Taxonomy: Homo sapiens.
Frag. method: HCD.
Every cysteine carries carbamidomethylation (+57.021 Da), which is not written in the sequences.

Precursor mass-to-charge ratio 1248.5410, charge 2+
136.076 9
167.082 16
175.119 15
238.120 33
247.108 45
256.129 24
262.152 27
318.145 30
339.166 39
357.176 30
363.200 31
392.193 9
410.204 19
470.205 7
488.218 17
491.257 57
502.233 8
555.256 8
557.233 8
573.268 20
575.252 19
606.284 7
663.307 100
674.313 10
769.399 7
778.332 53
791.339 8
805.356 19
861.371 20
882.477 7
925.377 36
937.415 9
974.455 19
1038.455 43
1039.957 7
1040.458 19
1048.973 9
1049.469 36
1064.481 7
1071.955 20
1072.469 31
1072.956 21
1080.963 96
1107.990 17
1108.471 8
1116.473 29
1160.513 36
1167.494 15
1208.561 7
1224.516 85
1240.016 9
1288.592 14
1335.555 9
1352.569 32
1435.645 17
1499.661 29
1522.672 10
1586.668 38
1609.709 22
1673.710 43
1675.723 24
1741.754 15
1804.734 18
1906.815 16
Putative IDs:
1. YTAPSATMSSFQGELM(ox)DGDQTSR (99%)
Modified residues: oxidation on M16 | Chemical formula: C102H158N28O41S2 | Theoretical neutral mass: 2495.0581 Da | Precursor mass error: +3.8 ppm | Matched intensity: 74% | Cleavages seen: 17 of 22 | Taxon: Homo sapiens | Order taken from the database: Y1-T2, P4-T7, S10-F11
Assignments:
136.076 9 immonium Y
167.082 16 n/a
175.119 15 y1
238.120 33 int. APS-H2O
247.108 45 b2-H2O
256.129 24 int. APS
262.152 27 y2
318.145 30 b3-H2O
339.166 39 n/a
357.176 30 int. TAPS
363.200 31 y3
392.193 9 n/a
410.204 19 n/a
470.205 7 n/a
488.218 17 int. PSATM
491.257 57 y4
502.233 8 b5-H2O
555.256 8 n/a
557.233 8 n/a
573.268 20 b6-H2O
575.252 19 int. PSATMS
606.284 7 y5
663.307 100 y6
674.313 10 b7-H2O
769.399 7 n/a
778.332 53 y7
791.339 8 n/a
805.356 19 b8-H2O
861.371 20 y8-CH4SO
882.477 7 n/a
925.377 36 y8
937.415 9 n/a
974.455 19 y9-CH4SO
1038.455 43 y9
1039.957 7 n/a
1040.458 19 n/a
1048.973 9 n/a
1049.469 36 n/a
1064.481 7 n/a
1071.955 20 y20-H2O^2
1072.469 31 n/a
1072.956 21 n/a
1080.963 96 y20^2
1107.990 17 n/a
1108.471 8 n/a
1116.473 29 y21^2
1160.513 36 y11-CH4SO
1167.494 15 y10
1208.561 7 n/a
1224.516 85 y11
1240.016 9 p-NH3^2
1288.592 14 n/a
1335.555 9 y12-NH3
1352.569 32 y12
1435.645 17 y13-CH4SO
1499.661 29 n/a
1522.672 10 y14-CH4SO
1586.668 38 y14
1609.709 22 y15-CH4SO
1673.710 43 y15
1675.723 24 n/a
1741.754 15 n/a
1804.734 18 y16
1906.815 16 n/a